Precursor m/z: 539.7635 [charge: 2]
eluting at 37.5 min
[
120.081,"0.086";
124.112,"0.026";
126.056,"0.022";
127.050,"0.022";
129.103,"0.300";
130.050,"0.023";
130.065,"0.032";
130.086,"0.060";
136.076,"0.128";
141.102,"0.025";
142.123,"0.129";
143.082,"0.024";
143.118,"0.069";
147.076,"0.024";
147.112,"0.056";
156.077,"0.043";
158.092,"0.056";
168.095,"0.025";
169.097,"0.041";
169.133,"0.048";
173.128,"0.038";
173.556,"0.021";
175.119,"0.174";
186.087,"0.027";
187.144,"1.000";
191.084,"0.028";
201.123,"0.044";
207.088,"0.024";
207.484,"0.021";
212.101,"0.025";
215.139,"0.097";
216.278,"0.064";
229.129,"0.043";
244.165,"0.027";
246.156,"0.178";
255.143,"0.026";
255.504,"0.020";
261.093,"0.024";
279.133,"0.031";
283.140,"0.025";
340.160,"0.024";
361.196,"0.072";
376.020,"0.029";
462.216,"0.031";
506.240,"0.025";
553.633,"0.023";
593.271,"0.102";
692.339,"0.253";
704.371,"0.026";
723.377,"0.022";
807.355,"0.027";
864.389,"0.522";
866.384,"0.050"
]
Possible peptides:
  TIGDVSMEAR, confident, 99%
PTMs: none; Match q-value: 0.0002; Observed mass: 1077.512 Da
What each peak is:
- y1-NH3, 158.092
- y1, 175.119
- a2, 187.144
- b2, 215.139
- y2-NH3, 229.129
- a3, 244.165
- y2, 246.156
- y4, 506.240
- y5, 593.271
- y6, 692.339
- y8, 864.389

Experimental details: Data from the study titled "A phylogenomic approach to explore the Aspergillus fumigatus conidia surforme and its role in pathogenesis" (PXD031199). Sample conditions: material: conidial surface peptides (trypsin shaving); medium: potato dextrose agar. Protease used: trypsin. Instrument for these spectra: Q Exactive HF.